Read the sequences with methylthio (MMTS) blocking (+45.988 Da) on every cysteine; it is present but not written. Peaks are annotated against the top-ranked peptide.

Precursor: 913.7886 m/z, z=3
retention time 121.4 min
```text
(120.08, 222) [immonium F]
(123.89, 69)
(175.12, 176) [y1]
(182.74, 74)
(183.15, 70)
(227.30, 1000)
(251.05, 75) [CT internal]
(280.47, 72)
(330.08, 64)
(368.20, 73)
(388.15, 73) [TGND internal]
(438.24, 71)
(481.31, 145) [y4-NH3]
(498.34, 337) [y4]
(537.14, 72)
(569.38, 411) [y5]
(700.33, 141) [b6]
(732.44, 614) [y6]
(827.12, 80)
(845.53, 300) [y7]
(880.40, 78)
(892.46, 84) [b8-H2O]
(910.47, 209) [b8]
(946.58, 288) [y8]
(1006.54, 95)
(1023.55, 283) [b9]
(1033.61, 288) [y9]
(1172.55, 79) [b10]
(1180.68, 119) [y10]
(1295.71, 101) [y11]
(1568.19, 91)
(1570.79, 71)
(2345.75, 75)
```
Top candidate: EEN(+0.98)ARVPIICTGNDFSTLYAPLIR (0.90)
Mods: deamidation on N3; Chemical formula: C120H191N31O38S2; Theoretical neutral mass: 2738.3408 Da; Error: +1.2 ppm; Intensity explained: 66%; Cleavages seen: 13 of 23; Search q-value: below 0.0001

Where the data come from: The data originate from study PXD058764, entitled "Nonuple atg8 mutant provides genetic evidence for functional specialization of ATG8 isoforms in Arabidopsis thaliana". Sample species: Arabidopsis thaliana. Sample details: strain: Col-0; material: seedlings, 7-day-old; extract: streptavidin pull-down of biotinylated proteins, on-bead trypsin digest. Protease used: trypsin. Run on Orbitrap Exploris 480, fragmented with HCD.